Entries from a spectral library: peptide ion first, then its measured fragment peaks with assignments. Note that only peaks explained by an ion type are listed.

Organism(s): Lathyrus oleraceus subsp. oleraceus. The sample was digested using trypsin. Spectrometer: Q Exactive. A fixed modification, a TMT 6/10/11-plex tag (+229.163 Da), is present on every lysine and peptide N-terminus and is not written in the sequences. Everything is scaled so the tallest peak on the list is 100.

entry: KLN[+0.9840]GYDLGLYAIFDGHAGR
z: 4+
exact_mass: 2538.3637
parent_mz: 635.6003
x: [110.07, 120.08, 136.08, 175.12, 195.09, 230.17, 303.18, 310.11, 440.24, 497.26, 587.43, 612.28, 700.51, 759.35, 815.54, 872.44, 872.56, 943.47, 1007.63, 1035.62, 1132.64, 1150.65, 1263.73, 1292.76, 1320.76, 1405.85, 1433.84, 1568.91, 1596.90]
intensity: [6, 9, 32, 3, 4, 6, 5, 3, 4, 30, 5, 9, 5, 20, 59, 7, 3, 6, 4, 5, 4, 76, 16, 6, 100, 17, 30, 3, 5]
annotation: ["immonium H", "immonium F", "immonium Y", "y1+", "int GH", "whole tag", "y3+", "int DGH", "y4+", "y5+", "b1+", "y6+", "b2+", "y7+", "b3+", "y8+", "b4+", "y9+", "a5+", "b5+", "b6-H2O+", "b6+", "b7+", "a8+", "b8+", "a9+", "b9+", "a10+", "b10+"]
Estimated probability: 99%

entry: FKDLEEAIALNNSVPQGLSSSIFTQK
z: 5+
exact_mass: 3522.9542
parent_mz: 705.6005
x: [120.08, 198.12, 226.12, 230.17, 283.14, 376.28, 396.22, 487.31, 504.33, 605.38, 734.44, 752.45, 849.52, 865.53, 962.61, 1039.60, 1091.65, 1126.63, 1192.70, 1220.69, 1263.73, 1291.73, 1296.74, 1376.82, 1404.82, 1475.85, 1521.85, 1588.93, 1702.98, 1886.04]
intensity: [14, 3, 12, 12, 14, 20, 5, 6, 17, 20, 3, 16, 19, 4, 4, 4, 15, 6, 6, 48, 10, 100, 5, 8, 57, 68, 4, 10, 6, 8]
annotation: ["immonium F", "int PQ-CO", "int PQ", "whole tag", "int PQG", "y1+", "int PQGL", "y2-NH3+", "y2+", "y3+", "y4-H2O+", "y4+", "b3+", "y5+", "b4+", "y7+", "b5+", "y8+", "a6+", "b6+", "a7+", "b7+", "y10+", "a8+", "b8+", "b9+", "y12+", "b10+", "b11+", "b13-H2O+"]
Estimated probability: 99%